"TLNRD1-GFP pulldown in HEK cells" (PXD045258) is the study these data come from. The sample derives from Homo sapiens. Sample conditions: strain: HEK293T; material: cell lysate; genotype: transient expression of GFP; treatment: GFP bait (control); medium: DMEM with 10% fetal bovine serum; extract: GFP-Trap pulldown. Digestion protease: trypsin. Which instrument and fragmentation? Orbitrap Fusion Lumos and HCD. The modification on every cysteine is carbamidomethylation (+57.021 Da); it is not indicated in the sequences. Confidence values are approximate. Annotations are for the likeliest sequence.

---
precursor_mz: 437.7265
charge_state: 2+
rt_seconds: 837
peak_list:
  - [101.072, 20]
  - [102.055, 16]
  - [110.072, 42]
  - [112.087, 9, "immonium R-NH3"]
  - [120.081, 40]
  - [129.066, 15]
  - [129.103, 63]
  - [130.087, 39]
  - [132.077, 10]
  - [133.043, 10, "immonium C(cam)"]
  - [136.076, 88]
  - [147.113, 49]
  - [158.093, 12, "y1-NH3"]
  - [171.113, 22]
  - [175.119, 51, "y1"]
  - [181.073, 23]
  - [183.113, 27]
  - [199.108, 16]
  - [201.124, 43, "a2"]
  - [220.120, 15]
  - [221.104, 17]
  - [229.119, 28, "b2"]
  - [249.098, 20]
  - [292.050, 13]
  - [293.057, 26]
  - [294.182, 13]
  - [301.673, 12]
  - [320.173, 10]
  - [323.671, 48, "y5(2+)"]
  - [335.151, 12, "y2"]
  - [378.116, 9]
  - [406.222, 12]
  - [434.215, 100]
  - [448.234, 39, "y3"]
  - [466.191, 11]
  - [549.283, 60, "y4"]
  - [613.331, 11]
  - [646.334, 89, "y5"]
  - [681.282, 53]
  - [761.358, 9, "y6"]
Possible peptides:
#1 IDPTLCR (confidence 0.99)
Molecular formula: C36H63N11O12S | Cleavages seen: 6 of 6 | Neutral mass: 873.438 Da | Order taken from the database: none